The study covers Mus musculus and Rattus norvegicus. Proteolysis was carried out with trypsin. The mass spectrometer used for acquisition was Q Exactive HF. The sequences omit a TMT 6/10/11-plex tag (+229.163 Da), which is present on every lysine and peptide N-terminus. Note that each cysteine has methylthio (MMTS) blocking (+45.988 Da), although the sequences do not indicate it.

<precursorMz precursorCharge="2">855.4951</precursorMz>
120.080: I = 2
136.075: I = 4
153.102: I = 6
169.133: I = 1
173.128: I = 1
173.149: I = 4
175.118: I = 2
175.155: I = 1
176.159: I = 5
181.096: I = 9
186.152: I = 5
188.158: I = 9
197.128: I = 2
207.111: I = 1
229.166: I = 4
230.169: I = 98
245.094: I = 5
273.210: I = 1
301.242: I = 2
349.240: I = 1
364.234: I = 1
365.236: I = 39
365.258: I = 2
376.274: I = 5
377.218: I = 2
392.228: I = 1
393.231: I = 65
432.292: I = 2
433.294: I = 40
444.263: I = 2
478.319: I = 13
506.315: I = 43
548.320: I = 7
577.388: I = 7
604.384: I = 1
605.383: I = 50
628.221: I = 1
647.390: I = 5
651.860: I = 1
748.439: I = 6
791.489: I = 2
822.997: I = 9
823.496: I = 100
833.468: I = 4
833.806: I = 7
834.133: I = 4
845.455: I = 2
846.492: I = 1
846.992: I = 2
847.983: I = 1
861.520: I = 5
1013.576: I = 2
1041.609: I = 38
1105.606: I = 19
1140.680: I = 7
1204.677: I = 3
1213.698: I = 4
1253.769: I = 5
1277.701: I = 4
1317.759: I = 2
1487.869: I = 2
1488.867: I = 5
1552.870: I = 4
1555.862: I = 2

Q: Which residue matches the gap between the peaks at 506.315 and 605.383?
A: Here the gap is 99.068, a match for valine (V) with its residue mass of 99.068.

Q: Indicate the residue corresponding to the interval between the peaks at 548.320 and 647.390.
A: For a gap of 99.070, the match is valine (V), with residue mass 99.068.

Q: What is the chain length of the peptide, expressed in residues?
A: Residue count: 11.

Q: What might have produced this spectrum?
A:
1. YIVPM[Oxidation]ITVDGK [99%]

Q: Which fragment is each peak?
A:
ion	m/z
p-CH4SO(2+)	823.496
cleaved tag	230.169
b1	393.231
b3	605.383
b2	506.315
y2	433.294
a1	365.236
y8-CH4SO	1041.609
y8	1105.606
a2	478.319
y9-CH4SO	1140.680
a3	577.388
y3	548.320
y5	748.439
y1	376.274
PM[Oxidation] internal	245.094
y10-CH4SO	1253.769
y4	647.390
y6	861.520
b9-CH4SO	1213.698
immonium Y	136.075
b9	1277.701
y9	1204.677
y10	1317.759
p-H2O(2+) isotope	846.992
VP internal	197.128
p-H2O(2+)	846.492
VP-CO internal	169.133

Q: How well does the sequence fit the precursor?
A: From the calculated m/z, 855.4992, an error of -4.8 ppm follows.

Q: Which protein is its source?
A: Aldo-keto reductase family 1 member A1 (Akr1a1, Q9JII6, Mus musculus), residues 298 to 308 (shared; other genes: 1).

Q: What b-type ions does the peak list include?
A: b1, b2, b3 and b9.